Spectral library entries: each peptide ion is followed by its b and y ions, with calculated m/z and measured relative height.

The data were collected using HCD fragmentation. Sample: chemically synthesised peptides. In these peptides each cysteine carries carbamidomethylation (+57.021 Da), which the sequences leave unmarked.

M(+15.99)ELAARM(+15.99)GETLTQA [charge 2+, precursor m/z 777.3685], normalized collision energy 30
218.114,0.500 y2
277.085,0.853 b2
319.161,1.000 y3
390.169,0.676 b3
511.226,0.368 b9 2+
561.750,0.868 b10 2+
668.815,0.735 b12 2+
1021.444,0.632 b9
1122.492,0.427 b10
1164.568,0.456 y11
1235.576,0.897 b11
1336.624,0.588 b12

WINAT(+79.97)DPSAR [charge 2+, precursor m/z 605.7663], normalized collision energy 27
175.119,0.080 y1
300.171,0.370 b2
414.214,0.150 b3
430.241,0.670 y4
456.185,0.080 y8 2+
485.251,0.050 b4
512.727,0.080 y9 2+
545.268,0.150 y5
666.265,0.040 b5
726.282,0.050 y6
797.319,0.080 y7
911.362,1.000 y8
1024.446,0.160 y9

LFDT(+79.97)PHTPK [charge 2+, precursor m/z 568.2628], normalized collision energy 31
147.113,0.600 y1
244.166,0.660 y2
261.160,0.500 b2
345.213,0.460 y3
376.187,0.230 b3
482.272,0.090 y4
511.721,0.260 y8 2+
579.325,1.000 y5
875.366,0.790 y7
1022.434,0.300 y8

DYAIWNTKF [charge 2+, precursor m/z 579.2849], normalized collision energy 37
166.086,0.180 y1
279.098,1.000 b2
294.181,0.280 y2
350.135,0.390 b3
395.229,0.140 y3
440.240,0.010 y7 2+
463.219,0.020 b4
509.272,0.170 y4
695.351,0.260 y5
808.435,0.050 y6
879.472,0.100 y7

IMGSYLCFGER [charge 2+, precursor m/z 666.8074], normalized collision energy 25
175.119,0.020 y1
245.132,0.200 b2
302.153,0.060 b3
361.183,0.060 y3
389.185,0.040 b4
472.718,0.020 y7 2+
508.251,0.070 y4
516.234,0.010 y8 2+
544.745,0.030 y9 2+
552.249,0.040 b5
610.265,0.140 y10 2+
665.333,0.010 b6
668.282,0.240 y5
781.366,0.220 y6
944.429,0.180 y7
1031.462,0.100 y8
1088.483,1.000 y9
1219.523,0.160 y10